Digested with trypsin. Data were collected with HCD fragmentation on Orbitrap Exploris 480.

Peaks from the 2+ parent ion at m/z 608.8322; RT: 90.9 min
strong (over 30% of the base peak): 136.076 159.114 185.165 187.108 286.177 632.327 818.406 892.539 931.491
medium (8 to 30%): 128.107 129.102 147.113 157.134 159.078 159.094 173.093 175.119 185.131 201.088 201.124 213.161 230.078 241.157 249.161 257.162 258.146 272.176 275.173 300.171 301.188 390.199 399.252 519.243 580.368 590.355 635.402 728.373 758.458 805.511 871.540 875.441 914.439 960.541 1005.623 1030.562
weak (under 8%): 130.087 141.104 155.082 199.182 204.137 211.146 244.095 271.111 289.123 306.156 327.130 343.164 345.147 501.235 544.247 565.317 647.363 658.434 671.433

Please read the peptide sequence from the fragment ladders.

Precursor m/z 608.8322, charge 2+, neutral mass 1215.650 Da.

y ions, from the C-terminus, starting at water plus a proton (19.018):
y1 147.113: +128.095 = K
y2 275.173: +128.060 = Q
y3 390.199: +115.026 = D
y4 519.243: +129.044 = E
y5 632.327: +113.084 = L/I
y6 818.406: +186.079 = W
y7 931.491: +113.085 = L/I
y8 1030.562: +99.071 = V
Subtracting the last y ion from MH+: 186.10 = a gap that fits W, or S + V (order open)

b series, N-terminal residue first, counted from a proton (1.007):
b2 187.108: +186.101 = a gap that fits S + V (order open)
b3 286.177: +99.069 = V

Putting the steps together: [186.101]VLWLEDQK. This is not a full sequence. Mass does not tell L from I, so L stands for either.

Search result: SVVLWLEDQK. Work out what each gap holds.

186.101 = SV (calculated 186.100)
Whole peptide: calculated 1215.650 Da, measured 1215.650.

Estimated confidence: 99%
Fragment matches:
* 147.11 = y1
* 275.17 = y2
* 390.20 = y3
* 519.24 = y4
* 632.33 = y5
* 818.41 = y6
* 931.49 = y7
* 1030.56 = y8
* 565.32 = y9^2
* 187.11 = b2
* 286.18 = b3
* 129.10 = y1-18
* 130.09 = y1-17
* 257.16 = y2-18
* 258.15 = y2-17
* 501.24 = y4-18
* 159.11 = a2
* 244.10 = internal-DQ
* 272.18 = internal-LW-28
* 300.17 = internal-LW
* 159.09 = imm. W
Looks chimeric with: VLISGLPLHIR (2+, m/z 609.39): y1 175.12, b2 213.16, y5 635.40, y7 805.51, y8 892.54, y9 1005.62